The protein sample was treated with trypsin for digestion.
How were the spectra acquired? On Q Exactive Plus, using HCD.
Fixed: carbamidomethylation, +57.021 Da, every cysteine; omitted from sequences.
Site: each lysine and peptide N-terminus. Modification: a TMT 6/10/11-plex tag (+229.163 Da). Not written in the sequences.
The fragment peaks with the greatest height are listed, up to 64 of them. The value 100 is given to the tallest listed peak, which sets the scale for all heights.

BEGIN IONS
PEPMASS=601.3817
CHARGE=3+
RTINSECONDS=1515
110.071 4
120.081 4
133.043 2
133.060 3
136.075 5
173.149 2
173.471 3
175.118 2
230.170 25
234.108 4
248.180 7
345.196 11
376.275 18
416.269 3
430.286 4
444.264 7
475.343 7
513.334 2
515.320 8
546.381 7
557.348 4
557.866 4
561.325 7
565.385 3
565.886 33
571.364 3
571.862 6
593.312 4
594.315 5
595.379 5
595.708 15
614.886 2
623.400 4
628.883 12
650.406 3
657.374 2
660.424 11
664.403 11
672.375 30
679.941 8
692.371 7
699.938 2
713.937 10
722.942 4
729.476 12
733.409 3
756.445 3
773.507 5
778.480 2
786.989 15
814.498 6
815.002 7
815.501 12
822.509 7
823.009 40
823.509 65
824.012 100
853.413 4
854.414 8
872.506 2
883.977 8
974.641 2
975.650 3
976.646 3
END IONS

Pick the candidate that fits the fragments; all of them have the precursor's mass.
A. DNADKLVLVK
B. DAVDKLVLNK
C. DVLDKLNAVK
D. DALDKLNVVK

Option C.

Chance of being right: 99%
Fragment annotation: 230.17 tag ion; 345.20 b1; 376.28 y1; 416.27 a2; 444.26 b2; 475.34 y2; 515.32 b5(2+); 546.38 y3; 557.35 b3; 565.89 y6(2+); 571.86 b6(2+); 595.38 prec-18(3+); 595.71 prec-17(3+); 614.89 y7-17(2+); 623.40 y7(2+); 628.88 b7(2+); 660.42 y4; 664.40 b8(2+); 672.38 b4; 679.94 y8(2+); 713.94 b9(2+); 729.48 y9(2+); 773.51 y5